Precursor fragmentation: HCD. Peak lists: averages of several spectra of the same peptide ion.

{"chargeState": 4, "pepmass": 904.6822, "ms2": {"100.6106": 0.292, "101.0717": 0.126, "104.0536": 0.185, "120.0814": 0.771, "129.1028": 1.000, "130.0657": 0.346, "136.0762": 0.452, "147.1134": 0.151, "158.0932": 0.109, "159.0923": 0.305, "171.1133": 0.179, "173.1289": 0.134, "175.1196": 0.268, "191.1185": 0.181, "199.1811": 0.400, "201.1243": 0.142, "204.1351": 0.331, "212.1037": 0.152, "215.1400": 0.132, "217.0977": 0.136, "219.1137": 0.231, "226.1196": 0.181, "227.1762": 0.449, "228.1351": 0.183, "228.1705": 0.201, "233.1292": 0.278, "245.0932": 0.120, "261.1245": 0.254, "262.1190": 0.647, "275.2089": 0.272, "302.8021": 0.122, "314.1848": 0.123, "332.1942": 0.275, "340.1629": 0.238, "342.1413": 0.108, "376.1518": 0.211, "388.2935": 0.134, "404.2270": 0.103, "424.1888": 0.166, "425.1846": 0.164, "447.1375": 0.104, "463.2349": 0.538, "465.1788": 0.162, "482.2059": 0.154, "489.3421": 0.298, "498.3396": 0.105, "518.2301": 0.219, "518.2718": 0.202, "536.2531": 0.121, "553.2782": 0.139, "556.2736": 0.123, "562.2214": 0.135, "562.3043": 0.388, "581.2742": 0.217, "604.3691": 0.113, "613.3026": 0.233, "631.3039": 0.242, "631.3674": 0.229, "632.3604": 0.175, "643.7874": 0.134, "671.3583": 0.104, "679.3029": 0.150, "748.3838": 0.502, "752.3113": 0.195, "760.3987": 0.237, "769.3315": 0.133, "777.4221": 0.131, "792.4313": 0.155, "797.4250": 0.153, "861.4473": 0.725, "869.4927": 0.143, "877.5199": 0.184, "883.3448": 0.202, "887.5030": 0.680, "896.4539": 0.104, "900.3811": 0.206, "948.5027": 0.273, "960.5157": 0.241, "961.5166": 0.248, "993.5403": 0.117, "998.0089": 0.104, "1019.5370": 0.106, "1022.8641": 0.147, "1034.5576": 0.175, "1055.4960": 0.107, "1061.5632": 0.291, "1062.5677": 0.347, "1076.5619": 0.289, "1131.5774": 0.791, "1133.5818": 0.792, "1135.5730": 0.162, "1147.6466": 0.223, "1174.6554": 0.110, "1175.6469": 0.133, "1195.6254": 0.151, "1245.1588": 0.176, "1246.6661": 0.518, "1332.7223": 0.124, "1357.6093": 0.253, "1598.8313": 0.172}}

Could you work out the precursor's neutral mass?
With 1.00728 as the proton mass, (m/z − 1.00728) × 4 = 3614.700 Da.

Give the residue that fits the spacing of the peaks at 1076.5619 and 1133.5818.
Peak-to-peak difference 57.0199; matches glycine (G), residue mass 57.0215.

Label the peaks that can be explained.
147.11	y(1)
204.14	y(2)
332.19	y(3)
463.23	y(4)
562.30	y(5)
748.38	y(6)
948.50	y(8)
1019.54	y(9)
1076.56	y(10)
1133.58	y(11)
1246.67	y(12)
262.12	b(2)
425.18	b(3)
482.21	b(4)
581.27	b(5)
769.33	b(7)
900.38	b(8)
129.10	y(1)-H2O
314.18	y(3)-H2O
245.09	b(2)-NH3
465.18	b(4)-NH3
752.31	b(7)-NH3
883.34	b(8)-NH3
553.28	a(5)
228.14	internal IGG
340.16	internal PQN
376.15	internal PYD
562.22	internal PYDAD
101.07	imm Q
104.05	imm M
120.08	imm F
136.08	imm Y
159.09	imm W

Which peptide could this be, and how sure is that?
FNYGVGMMPYDADAKDAPQNAIIGGASLWVMQGK
Match probability: 99%

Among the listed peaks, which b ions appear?
b2, b3, b4, b5, b7 and b8.

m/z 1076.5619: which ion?
m/z 1076.5619 is y(10): the last 10 residues (GASLWVMQGK), charge 1+.